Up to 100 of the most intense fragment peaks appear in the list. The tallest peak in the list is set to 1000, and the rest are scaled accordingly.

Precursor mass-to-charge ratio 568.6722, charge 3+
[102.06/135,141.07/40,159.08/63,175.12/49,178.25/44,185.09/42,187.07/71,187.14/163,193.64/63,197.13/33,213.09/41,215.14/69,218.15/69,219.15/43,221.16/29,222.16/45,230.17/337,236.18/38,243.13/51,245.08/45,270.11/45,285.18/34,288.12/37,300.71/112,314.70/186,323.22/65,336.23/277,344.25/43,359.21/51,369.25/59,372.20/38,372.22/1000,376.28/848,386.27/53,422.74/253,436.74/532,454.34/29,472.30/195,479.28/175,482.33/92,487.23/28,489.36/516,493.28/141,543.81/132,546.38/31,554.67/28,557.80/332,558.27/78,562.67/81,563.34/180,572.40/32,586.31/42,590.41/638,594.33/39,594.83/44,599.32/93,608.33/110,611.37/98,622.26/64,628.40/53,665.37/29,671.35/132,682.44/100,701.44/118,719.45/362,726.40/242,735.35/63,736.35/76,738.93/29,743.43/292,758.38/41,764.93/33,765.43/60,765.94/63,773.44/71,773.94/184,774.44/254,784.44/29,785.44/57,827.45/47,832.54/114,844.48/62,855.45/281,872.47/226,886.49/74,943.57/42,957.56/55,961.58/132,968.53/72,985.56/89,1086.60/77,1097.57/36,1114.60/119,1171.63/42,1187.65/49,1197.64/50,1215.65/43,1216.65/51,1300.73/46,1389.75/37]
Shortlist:
1. [TMT6plex]-RLEDELETLK[TMT6plex] (prob. 99%)
PTMs: a TMT 6/10/11-plex tag on the N-terminus and a TMT 6/10/11-plex tag on K10; Monoisotopic mass: 1702.9871 Da; Matched intensity: 68%; Cleavages seen: 8 of 9; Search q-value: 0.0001; From protein: Transcription elongation factor GreA (greA, B8FZE7); Protein positions: 15-24; Organism: Desulfitobacterium hafniense; Stretches of unproven order: L2-E3
Fragment annotation:
* 372.22 = b4++
* 376.28 = y1
* 590.41 = y3
* 436.74 = b5++
* 489.36 = y2
* 719.45 = y4
* 230.17 = cleaved tag
* 557.80 = b7++
* 743.43 = b4
* 855.45 = b5-NH3
* 726.40 = b4-NH3
* 872.47 = b5
* 314.70 = b3++
* 187.14 = int(TL-CO)
* 493.28 = b6++
* 102.06 = immonium E
* 961.58 = y6
* 1114.60 = b7
* 701.44 = y4-H2O
* 832.54 = y5
* 608.33 = b8++
* 611.37 = b3-NH3
* 599.32 = b8-H2O++
* 482.33 = b2-NH3
* 985.56 = b6
* 562.67 = precursor-H2O+++
* 1086.60 = a7
* 968.53 = b6-NH3
* 215.14 = int(TL)
* 193.64 = b1++
* 844.48 = a5
* 957.56 = a6
* 386.27 = b1
* 628.40 = b3
* 243.13 = int(LE)
* 1216.65 = b8 M+1
* 1197.64 = b8-H2O
* 1187.65 = y8-H2O
* 1300.73 = y9-H2O
* 245.08 = int(ED)
* 594.83 = y8-H2O++ M+1
* 1215.65 = b8
* 943.57 = y6-H2O
* 594.33 = y8-H2O++
* 1097.57 = b7-NH3
* 197.13 = int(TL-H2O)
* 572.40 = y3-H2O

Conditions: In terms of species, the sample is from Desulfitobacterium hafniense DCB-2. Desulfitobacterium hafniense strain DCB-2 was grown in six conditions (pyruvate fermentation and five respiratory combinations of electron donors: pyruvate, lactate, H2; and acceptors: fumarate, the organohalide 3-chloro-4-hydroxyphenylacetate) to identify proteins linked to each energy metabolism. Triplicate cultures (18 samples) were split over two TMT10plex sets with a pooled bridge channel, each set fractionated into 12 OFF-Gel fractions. The sample: strain: DCB-2; material: cells; extract: OFF-Gel peptide fraction; fraction: 01. enzyme=trypsin. Acquisition details: instrument Orbitrap Fusion Lumos, fragmentation HCD.